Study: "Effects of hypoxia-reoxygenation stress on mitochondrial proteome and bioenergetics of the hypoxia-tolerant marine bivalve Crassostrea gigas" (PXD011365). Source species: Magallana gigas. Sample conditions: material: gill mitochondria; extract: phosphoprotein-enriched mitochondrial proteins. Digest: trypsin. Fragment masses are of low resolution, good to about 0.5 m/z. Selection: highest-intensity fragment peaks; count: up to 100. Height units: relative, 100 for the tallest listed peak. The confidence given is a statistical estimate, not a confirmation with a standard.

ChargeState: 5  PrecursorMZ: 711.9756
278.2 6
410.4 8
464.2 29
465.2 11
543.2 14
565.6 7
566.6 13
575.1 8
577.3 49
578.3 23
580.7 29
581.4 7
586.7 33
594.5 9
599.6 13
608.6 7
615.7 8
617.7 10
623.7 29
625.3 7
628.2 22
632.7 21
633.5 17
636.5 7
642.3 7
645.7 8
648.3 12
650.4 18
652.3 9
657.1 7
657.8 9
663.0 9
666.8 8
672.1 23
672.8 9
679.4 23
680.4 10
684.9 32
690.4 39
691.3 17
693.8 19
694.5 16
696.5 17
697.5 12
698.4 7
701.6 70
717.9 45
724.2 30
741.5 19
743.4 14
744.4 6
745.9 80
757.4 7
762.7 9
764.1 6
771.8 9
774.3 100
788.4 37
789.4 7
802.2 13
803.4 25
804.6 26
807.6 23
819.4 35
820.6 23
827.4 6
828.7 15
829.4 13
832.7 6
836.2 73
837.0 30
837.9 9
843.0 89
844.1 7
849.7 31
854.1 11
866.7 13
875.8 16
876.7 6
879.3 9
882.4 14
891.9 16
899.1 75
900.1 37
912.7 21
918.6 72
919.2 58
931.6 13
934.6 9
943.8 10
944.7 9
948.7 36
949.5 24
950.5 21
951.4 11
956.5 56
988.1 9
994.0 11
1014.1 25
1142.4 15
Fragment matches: 278.2 [y2], 464.2 [y4], 465.2 [y4 iso1], 577.3 [y5], 578.3 [y5 iso1], 586.7 [b16^3], 679.4 [b6], 680.4 [b6 iso1], 690.4 [y6], 691.3 [y6 iso1], 803.4 [y7], 807.6 [y14^2], 836.2 [y15^2], 843.0 [b23^3], 879.3 [b16^2], 918.6 [b25^3], 931.6 [y8], 956.5 [b26^3], 1142.4 [b21^2]
Ranked matches:
  ELHDLAGQHEVIAENTQGQVIKDVQILIGEMK (very high)
PTMs: none
Molecular formula: C154H255N43O51S
Share of listed intensity explained: 28%
Cleavages seen: 12 of 31
Organism: Magallana gigas
Precursor neutral mass: 3554.842 Da
Order taken from the database: E1-A6, G7-T16, Q19-I21, K22-D23, G29-E30, M31-K32